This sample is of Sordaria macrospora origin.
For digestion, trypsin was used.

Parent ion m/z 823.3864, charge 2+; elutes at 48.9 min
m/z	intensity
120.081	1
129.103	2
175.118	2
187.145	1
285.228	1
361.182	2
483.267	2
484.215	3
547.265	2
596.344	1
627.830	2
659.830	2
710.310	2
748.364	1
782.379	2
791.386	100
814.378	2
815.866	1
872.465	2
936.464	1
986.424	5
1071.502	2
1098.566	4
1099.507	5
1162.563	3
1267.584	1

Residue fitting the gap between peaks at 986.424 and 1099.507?
Gap of 113.083 observed, consistent with residue mass 113.084 for leucine or isoleucine (L/I).

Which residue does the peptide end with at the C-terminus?
R (arginine).

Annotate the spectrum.
175.118 is y1; 547.265 is y5; 936.464 is y8; 1162.563 is y10; 659.830 is y11++; 484.215 is b4; 710.310 is b6; 986.424 is b8; 1099.507 is b9; 1267.584 is b11; 483.267 is y5-CH4SO; 872.465 is y8-CH4SO; 627.830 is y11-CH4SO++; 791.386 is p-CH4SO++; 814.378 is p-H2O++; 120.081 is F immonium

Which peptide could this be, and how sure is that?
(pyro)-QSERPEFEIPAM(ox)GR
ID confidence: secure, 99%

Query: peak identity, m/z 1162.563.
The ion y10 gives the peak at m/z 1162.563; it corresponds to the last 10 residues (PEFEIPAMGR), charge 1+.

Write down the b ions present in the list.
b4, b6, b8, b9 and b11.